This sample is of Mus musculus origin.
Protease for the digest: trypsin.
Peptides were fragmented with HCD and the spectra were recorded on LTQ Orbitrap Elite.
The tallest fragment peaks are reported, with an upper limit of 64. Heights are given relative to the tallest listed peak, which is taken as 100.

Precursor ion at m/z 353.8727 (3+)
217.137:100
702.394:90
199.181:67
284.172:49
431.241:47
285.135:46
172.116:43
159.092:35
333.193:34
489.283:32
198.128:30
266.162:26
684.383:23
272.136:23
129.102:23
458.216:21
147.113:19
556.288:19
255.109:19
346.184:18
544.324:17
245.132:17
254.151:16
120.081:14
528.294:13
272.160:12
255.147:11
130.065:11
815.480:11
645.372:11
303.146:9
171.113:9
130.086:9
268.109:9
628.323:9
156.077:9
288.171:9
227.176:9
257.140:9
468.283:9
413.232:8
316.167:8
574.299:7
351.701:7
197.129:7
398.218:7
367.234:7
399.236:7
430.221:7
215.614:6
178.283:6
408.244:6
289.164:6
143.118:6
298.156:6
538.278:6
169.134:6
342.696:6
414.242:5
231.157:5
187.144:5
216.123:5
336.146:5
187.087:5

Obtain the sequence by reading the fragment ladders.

Converting the precursor at m/z 353.8727 (3+) to neutral mass gives 1058.596 Da.

We read the y series from the C-terminus, starting from water plus a proton (19.018):
y1 147.113: +128.095 = K
y2 284.172: +137.059 = H
y3 431.241: +147.069 = F
y4 544.324: +113.083 = L/I
y5 645.372: +101.048 = T
y6 702.394: +57.022 = G
y7 815.480: +113.086 = L/I
Step from the final y ion to the whole peptide (MH+): 244.12 = a gap that fits F + P, or L/I + M (order open)

These singly charged ions give only part of the sequence: <gap 244.12>LGTLFHK. Leu and Ile weigh the same, so both are written L.

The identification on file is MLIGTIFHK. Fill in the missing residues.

Gap 244.12 -> ML (244.125)
The peptide's calculated mass is 1058.595 Da.

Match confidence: 99%
Peaks accounted for: 147.113 -> y1; 284.172 -> y2; 431.241 -> y3; 216.123 -> y3(2+); 544.324 -> y4; 645.372 -> y5; 702.394 -> y6; 351.701 -> y6(2+); 815.480 -> y7; 408.244 -> y7(2+); 245.132 -> b2; 129.102 -> y1-H2O; 130.086 -> y1-NH3; 266.162 -> y2-H2O; 413.232 -> y3-H2O; 684.383 -> y6-H2O; 342.696 -> y6-H2O(2+); 399.236 -> y7-H2O(2+); 217.137 -> a2; 254.151 -> internal IGT-H2O; 272.160 -> internal IGT; 398.218 -> internal IFH; 120.081 -> imm. F